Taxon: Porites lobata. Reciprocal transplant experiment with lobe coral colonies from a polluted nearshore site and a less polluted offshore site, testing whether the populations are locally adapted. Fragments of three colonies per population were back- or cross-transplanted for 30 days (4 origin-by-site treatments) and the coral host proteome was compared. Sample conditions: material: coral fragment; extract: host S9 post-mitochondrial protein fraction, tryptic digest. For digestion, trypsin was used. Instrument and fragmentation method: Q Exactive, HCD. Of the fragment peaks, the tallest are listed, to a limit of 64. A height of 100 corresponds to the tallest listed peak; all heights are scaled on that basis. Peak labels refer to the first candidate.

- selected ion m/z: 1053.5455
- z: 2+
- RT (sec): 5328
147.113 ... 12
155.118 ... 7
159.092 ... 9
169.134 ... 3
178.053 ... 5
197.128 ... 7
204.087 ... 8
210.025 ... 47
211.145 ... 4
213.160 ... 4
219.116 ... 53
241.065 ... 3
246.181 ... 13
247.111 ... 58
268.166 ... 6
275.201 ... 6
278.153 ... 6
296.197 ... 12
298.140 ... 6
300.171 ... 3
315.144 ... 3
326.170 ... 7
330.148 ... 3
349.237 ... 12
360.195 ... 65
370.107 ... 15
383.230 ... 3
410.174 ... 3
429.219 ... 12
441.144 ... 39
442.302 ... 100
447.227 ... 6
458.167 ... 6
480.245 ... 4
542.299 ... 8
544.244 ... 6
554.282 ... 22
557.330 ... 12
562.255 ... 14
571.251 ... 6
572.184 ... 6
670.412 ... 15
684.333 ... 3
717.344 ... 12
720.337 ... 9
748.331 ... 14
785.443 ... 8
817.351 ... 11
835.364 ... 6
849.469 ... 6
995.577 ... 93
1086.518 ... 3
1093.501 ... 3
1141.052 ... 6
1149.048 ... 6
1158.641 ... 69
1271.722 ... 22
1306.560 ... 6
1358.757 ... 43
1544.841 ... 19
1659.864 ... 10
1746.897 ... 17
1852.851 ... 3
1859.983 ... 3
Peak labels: y1 +K = 147.113, y2 +V = 246.181, y4 +PV = 442.302, y5 +D = 557.330, y6 +L = 670.412, y7 +D = 785.443, y9 +PL = 995.577, y10 +Y = 1158.641, y11 +I = 1271.722, y12 +S = 1358.757, y13 +W = 1544.841, y14 +D = 1659.864, y15 +S = 1746.897, y16 +L = 1859.983, b2 +M(ox)V = 247.111, b3 +L = 360.195, b4 +S = 447.227, b5 +D = 562.255, b6 +W = 748.331, b7 +S = 835.364, b3-CH4SO = 296.197, b4-CH4SO = 383.230, b4-H2O = 429.219, b5-H2O = 544.244, b6-CH4SO = 684.333, b7-H2O = 817.351, b9-H2O = 1093.501, a2 = 219.116, a6 = 720.337, int(PV-CO) = 169.134, int(PV) = 197.128, int(PL) = 211.145, int(VL) = 213.160, int(PLD) = 326.170, int(PLDLD) = 554.282, imm. W = 159.092
Leading candidate: M(ox)VLSDWSIYPLDLDPVVK
Probability correct: 99%
PTMs: oxidation on M1 | Calculated monoisotopic mass: 2105.0755 Da | Matched intensity: 76% | Backbone bonds with an ion: 14 of 17 | Measured neutral mass: 2105.076 Da | Order taken from the database: M1-V2, P10-L11, P15-V16